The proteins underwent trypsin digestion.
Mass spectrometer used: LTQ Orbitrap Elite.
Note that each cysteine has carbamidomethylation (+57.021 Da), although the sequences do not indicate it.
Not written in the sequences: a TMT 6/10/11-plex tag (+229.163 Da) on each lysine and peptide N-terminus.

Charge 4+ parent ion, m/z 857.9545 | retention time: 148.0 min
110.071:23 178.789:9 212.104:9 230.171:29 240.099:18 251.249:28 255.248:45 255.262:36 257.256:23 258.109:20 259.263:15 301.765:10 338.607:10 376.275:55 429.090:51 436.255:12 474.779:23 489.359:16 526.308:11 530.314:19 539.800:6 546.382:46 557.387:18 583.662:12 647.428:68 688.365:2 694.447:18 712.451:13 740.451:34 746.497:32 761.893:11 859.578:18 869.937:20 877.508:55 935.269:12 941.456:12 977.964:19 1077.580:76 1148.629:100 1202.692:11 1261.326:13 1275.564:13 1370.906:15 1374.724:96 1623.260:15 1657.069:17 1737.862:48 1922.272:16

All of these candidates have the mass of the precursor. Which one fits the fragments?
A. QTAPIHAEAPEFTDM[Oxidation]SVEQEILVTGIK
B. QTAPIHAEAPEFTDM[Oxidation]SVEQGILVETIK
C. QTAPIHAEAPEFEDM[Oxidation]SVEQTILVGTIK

A

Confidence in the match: very strong
Peak identities: 110.071 [imm. H], 230.171 [tag ion], 240.099 [internal-EQ-H2O], 258.109 [internal-EQ], 376.275 [y1], 474.779 [b7(2+)], 489.359 [y2], 530.314 [b3], 546.382 [y3], 647.428 [y4], 712.451 [a5], 740.451 [b5], 746.497 [y5], 859.578 [y6], 877.508 [b6], 977.964 [b16-NH3(2+)], 1077.580 [b8], 1148.629 [b9], 1374.724 [b11], 1737.862 [b14]